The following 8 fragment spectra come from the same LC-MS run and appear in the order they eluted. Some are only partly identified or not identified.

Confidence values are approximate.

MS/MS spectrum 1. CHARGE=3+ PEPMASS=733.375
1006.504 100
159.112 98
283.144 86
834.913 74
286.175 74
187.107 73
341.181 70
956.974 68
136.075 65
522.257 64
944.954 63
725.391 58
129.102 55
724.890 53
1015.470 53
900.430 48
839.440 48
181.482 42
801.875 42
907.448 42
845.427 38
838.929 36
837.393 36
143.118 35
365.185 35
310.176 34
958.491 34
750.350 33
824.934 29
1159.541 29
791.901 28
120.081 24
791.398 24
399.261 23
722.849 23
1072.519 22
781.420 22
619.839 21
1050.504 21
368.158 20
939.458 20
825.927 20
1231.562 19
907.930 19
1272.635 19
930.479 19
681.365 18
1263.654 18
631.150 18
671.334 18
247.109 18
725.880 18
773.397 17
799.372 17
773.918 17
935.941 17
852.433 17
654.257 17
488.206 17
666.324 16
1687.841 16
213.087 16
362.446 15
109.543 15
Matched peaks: 310.176 -> y2, 522.257 -> y4, 750.350 -> y6, 666.324 -> y12(2+), 791.398 -> y14(2+), 834.913 -> y15(2+), 900.430 -> y16(2+), 956.974 -> y17(2+), 1006.504 -> y18(2+), 187.107 -> b2, 286.175 -> b3, 399.261 -> b4, 724.890 -> b14(2+), 838.929 -> b16(2+), 159.112 -> a2, 341.181 -> internal-PDK, 136.075 -> imm. Y, 725.391 -> b14(2+) 13C, 791.901 -> y14(2+) 13C
Best match: SVVLMSHLGRPDGVPMPDKY
How sure: 90%

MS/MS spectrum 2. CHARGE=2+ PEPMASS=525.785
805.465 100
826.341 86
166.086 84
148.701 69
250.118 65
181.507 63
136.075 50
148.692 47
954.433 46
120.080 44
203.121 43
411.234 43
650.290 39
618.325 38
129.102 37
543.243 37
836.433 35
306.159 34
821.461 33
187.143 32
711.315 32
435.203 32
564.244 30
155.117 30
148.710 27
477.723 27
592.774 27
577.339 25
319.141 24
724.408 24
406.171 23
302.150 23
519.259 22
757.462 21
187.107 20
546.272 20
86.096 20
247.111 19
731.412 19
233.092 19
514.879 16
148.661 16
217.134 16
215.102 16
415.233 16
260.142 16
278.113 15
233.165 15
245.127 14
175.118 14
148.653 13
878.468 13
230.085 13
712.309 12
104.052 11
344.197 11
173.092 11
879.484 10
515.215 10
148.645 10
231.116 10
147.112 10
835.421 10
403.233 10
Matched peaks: 319.141 -> y2, 406.171 -> y3, 519.259 -> y4, 618.325 -> y5, 731.412 -> y6, 878.468 -> y7, 173.092 -> b2, 302.150 -> b3-H2O, 415.233 -> b4-H2O, 86.096 -> imm. L/I, 120.080 -> imm. F, 136.075 -> imm. Y
Best match: ATFLVISHY
How sure: 95%

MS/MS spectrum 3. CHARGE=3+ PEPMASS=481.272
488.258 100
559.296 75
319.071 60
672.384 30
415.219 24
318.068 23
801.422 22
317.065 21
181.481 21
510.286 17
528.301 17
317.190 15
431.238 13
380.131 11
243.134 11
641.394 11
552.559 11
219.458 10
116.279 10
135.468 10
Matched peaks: 317.190 -> y3, 431.238 -> y4, 488.258 -> y5, 559.296 -> y6, 672.384 -> y7, 801.422 -> y8, 415.219 -> b4, 528.301 -> b5, 641.394 -> b6, 510.286 -> b5-H2O, 243.134 -> internal-EI
Best match: LTAEILELAGNAAR
How sure: 99%

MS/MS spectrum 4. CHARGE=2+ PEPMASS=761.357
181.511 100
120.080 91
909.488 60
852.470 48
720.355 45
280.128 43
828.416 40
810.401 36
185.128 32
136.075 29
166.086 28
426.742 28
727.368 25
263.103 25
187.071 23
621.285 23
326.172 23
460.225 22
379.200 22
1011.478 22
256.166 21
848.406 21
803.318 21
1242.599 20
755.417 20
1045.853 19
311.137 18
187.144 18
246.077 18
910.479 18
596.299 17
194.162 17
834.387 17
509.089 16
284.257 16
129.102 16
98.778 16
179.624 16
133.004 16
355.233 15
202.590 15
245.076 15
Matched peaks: 166.086 -> y1, 280.128 -> y2, 185.128 -> b2, 727.368 -> b8, 828.416 -> b9, 1242.599 -> b13, 263.103 -> y2-NH3, 810.401 -> b9-H2O, 256.166 -> internal-ALA, 120.080 -> imm. F
Best match: LALADAGDTVEDANF
How sure: 85%
Competing matches: something unlisted 15%

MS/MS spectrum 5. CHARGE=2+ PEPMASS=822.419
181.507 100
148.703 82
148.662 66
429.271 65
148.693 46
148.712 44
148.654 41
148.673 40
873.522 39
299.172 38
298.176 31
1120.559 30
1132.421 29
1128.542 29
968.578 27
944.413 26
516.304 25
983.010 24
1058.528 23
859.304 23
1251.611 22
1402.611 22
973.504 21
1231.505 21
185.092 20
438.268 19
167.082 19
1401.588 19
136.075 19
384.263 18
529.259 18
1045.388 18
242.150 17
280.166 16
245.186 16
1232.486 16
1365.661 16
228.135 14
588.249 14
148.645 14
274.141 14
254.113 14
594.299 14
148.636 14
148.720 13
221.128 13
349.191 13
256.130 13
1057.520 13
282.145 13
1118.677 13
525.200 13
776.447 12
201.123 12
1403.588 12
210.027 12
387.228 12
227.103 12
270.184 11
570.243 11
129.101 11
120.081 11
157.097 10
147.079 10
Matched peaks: 245.186 -> y2, 429.271 -> y4, 516.304 -> y5, 588.249 -> b5, 944.413 -> b8, 1128.542 -> b10, 282.145 -> b3-H2O, 570.243 -> b5-H2O
Best match: EAVQC[Carbamidomethyl]VQELASPSLL
How sure: 85%
Competing matches: something unlisted 15%

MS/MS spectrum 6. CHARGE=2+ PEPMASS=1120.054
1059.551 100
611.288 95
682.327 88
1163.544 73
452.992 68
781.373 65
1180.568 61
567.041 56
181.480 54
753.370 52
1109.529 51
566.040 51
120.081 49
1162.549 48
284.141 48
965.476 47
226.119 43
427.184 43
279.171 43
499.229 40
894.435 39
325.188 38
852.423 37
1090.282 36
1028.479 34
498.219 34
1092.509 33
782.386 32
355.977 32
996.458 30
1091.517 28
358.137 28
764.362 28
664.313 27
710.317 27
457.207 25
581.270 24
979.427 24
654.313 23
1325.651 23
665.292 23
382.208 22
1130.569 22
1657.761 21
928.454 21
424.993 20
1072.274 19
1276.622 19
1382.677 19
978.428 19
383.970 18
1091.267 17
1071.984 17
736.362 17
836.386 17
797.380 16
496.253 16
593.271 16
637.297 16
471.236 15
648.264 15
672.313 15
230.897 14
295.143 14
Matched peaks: 279.171 -> y2, 1059.551 -> y10, 499.229 -> b4, 1109.529 -> b10, 1180.568 -> b11, 295.143 -> b3-H2O, 978.428 -> b9-H2O, 979.427 -> b9-NH3, 1091.517 -> b10-H2O, 1092.509 -> b10-NH3, 1162.549 -> b11-H2O, 1163.544 -> b11-NH3, 471.236 -> a4, 325.188 -> internal-PQV, 358.137 -> internal-GNDA, 382.208 -> internal-PQVG, 427.184 -> internal-PEAE, 496.253 -> internal-PQVGN, 498.219 -> internal-PEAEA, 581.270 -> internal-PWPEA, 710.317 -> internal-PWPEAE, 120.081 -> imm. F
Best match: NTPWPEAEAIAPQVGNDAVFL
How sure: 90%

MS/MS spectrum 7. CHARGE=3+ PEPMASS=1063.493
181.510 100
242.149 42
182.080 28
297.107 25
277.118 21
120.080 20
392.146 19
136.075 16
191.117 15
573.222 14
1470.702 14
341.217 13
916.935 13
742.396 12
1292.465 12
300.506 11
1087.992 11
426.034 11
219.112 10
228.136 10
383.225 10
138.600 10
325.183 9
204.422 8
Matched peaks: 182.080 -> y1, 297.107 -> y2, 573.222 -> y4, 242.149 -> b2, 742.396 -> b6, 392.146 -> internal-FED, 120.080 -> imm. F, 136.075 -> imm. Y
Best match: LQIQC[Carbamidomethyl]VVEDDKVGTDMLEEQITAFEDY
How sure: 60%
Competing matches: something unlisted 40%

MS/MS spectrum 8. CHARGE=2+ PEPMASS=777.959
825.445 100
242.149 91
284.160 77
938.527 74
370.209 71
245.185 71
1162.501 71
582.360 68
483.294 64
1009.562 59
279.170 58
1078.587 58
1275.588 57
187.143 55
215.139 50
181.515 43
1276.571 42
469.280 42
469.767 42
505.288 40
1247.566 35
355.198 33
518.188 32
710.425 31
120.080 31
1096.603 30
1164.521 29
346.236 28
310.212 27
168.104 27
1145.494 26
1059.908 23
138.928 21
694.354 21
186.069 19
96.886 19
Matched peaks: 245.185 -> y2, 346.236 -> y3, 242.149 -> b2, 370.209 -> b3, 483.294 -> b4, 582.360 -> b5, 710.425 -> b6, 825.445 -> b7, 938.527 -> b8, 1009.562 -> b9, 1096.603 -> b10, 1078.587 -> b10-H2O, 187.143 -> internal-LT-CO, 215.139 -> internal-LT
Best match: IQQLVQDIASLTLL
How sure: 99%

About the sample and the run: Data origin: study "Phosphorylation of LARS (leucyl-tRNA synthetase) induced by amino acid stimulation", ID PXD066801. Sample: Homo sapiens. The study asks which post-translational modifications leucyl-tRNA synthetase (LARS) acquires when cells are stimulated with amino acids, linked to its lysosomal, mTORC1-activating role. FLAG-tagged LARS expressed in HEK293T cells was affinity-purified after 24 h amino acid starvation or after 1 h amino acid restimulation, and the LARS gel band was analysed for phosphorylation. The sample: strain: HEK293T; material: cells; genotype: overexpression of FLAG-tagged LARS; extract: anti-FLAG affinity purification, in-gel digest of LARS band. Digestion was done with trypsin. What were the spectra measured on? Orbitrap Eclipse.